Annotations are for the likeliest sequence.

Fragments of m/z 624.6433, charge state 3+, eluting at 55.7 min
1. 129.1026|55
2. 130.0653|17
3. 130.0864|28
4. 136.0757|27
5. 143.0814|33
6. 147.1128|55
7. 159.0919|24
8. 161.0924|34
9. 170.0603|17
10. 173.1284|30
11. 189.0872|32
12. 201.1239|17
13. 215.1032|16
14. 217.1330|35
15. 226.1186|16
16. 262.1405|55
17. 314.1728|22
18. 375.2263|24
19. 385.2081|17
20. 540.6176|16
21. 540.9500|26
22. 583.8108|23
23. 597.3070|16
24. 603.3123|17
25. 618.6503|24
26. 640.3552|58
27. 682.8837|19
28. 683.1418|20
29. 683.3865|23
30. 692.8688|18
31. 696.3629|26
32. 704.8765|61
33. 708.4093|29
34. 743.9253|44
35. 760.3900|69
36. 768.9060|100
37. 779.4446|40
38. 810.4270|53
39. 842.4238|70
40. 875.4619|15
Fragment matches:
147.1128 y1
262.1405 y2
375.2263 y3
696.3629 y6
583.8108 y10++
640.3552 y11++
704.8765 y12++
768.9060 y13++
842.4238 y14++
189.0872 b2
129.1026 y1-H2O
130.0864 y1-NH3
760.3900 y13-NH3++
810.4270 y14-CH4SO++
161.0924 a2
603.3123 p-CH4SO+++
136.0757 Y immonium
Rank 1: STM[Oxidation]QELNSRLASYLDK
Reliability: 99%
PTMs: oxidation on M3
Monoisotopic mass: 1870.9095 Da
Mass error: -0.8 ppm
Matched intensity: 60%
Backbone bonds with an ion: 9 of 15
Source protein: Keratin, type I cytoskeletal 9 (KRT9, P35527)
Position in protein: 155-170
Species: Homo sapiens
Neutral mass: 1870.908 Da

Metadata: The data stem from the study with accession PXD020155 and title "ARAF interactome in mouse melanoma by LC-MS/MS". Organism: Mus musculus. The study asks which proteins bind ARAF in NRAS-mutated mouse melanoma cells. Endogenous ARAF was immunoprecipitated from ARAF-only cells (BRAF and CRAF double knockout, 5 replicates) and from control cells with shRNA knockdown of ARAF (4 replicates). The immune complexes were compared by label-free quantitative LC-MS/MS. Recorded for this sample: strain: NRAS-mutated mouse melanoma cells; material: cultured melanoma cells; medium: HAM F-12 with 10% fetal bovine serum; extract: anti-ARAF immunoprecipitation, on-bead tryptic digest. The protease used was trypsin. Note that the data were acquired on Q Exactive HF-X with HCD fragmentation.